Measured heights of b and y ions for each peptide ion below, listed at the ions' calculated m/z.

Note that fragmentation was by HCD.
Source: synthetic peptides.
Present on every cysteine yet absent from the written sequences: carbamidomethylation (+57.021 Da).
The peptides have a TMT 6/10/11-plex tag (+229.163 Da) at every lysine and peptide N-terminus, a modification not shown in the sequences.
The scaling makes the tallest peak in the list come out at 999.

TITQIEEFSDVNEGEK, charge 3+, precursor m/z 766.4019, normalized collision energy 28
376.276 = 659 (y1); 444.302 = 100 (b2)
505.318 = 200 (y2); 545.350 = 90 (b3)
562.340 = 999 (y3); 673.408 = 440 (b4)
691.382 = 440 (y4); 786.492 = 609 (b5)
805.425 = 989 (y5); 904.494 = 120 (y6)
915.535 = 400 (b6); 1019.521 = 180 (y7)
1044.578 = 639 (b7); 1106.553 = 140 (y8)
1191.646 = 140 (b8); 1253.621 = 70 (y9)
1393.705 = 180 (b10)

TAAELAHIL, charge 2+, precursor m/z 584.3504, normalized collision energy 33
245.186 = 40 (y2); 382.245 = 80 (y3)
453.282 = 20 (y4); 462.261 = 999 (b7++)
473.292 = 20 (b3); 518.803 = 190 (b8++)
602.335 = 130 (b4); 715.419 = 180 (b5)
786.456 = 759 (b6); 923.515 = 30 (b7)

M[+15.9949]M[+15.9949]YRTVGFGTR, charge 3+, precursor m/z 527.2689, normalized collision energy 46
175.119 = 769 (y1); 240.632 = 20 (y4++)
276.167 = 60 (y2); 333.188 = 220 (y3)
377.206 = 110 (b1); 447.251 = 50 (y8++)
480.257 = 180 (y4); 528.783 = 180 (y9++)
537.278 = 999 (y5); 602.301 = 30 (y10++)
636.346 = 779 (y6); 737.394 = 529 (y7)

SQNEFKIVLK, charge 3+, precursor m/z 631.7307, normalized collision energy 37
317.202 = 272 (b1); 376.276 = 999 (y1)
445.261 = 182 (b2); 489.360 = 590 (y2)
529.889 = 227 (y5++); 588.428 = 500 (y3)
596.840 = 681 (b6++); 603.423 = 318 (y6++)
653.382 = 590 (b7++); 667.944 = 136 (y7++)
688.346 = 363 (b4); 701.512 = 363 (y4)
702.916 = 545 (b8++); 724.966 = 136 (y8++)
759.458 = 318 (b9++); 788.995 = 182 (y9++)
835.415 = 182 (b5); 1058.770 = 45 (y5)

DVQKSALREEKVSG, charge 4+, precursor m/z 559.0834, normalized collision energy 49
163.071 = 170 (y2); 345.197 = 999 (b1)
444.266 = 360 (b2); 465.295 = 310 (b4++)
508.811 = 350 (b5++); 538.979 = 60 (b10+++)
544.329 = 480 (b6++); 572.324 = 250 (b3)
600.871 = 150 (b7++); 619.398 = 90 (y4)
630.379 = 80 (y13+++); 652.872 = 50 (y10++)
748.440 = 90 (y5); 807.964 = 80 (b10++)
877.483 = 110 (y6)

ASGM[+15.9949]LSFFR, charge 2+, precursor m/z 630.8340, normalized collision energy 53
175.119 = 999 (y1); 301.207 = 460 (b1)
322.187 = 130 (y2); 388.239 = 310 (b2)
445.261 = 789 (b3); 469.256 = 210 (y3)
556.288 = 100 (y4); 592.296 = 80 (b4)
669.372 = 70 (y5)

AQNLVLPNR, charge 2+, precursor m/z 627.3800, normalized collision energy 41
175.119 = 589 (y1); 289.162 = 40 (y2)
301.207 = 370 (b1); 386.215 = 420 (y3)
429.266 = 300 (b2); 499.299 = 200 (y4)
543.309 = 969 (b3); 598.367 = 160 (y5)
656.393 = 999 (b4); 711.451 = 130 (y6)
755.461 = 699 (b5); 825.494 = 120 (y7)
868.545 = 200 (b6); 953.553 = 130 (y8)

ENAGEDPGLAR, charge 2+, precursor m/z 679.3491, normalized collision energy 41
175.119 = 150 (y1); 246.156 = 20 (y2)
359.213 = 90 (b1); 416.262 = 10 (y4)
473.256 = 70 (b2); 513.314 = 999 (y5)
544.293 = 50 (b3); 601.314 = 50 (b4)
730.357 = 70 (b5); 845.384 = 310 (b6)
999.458 = 60 (b8)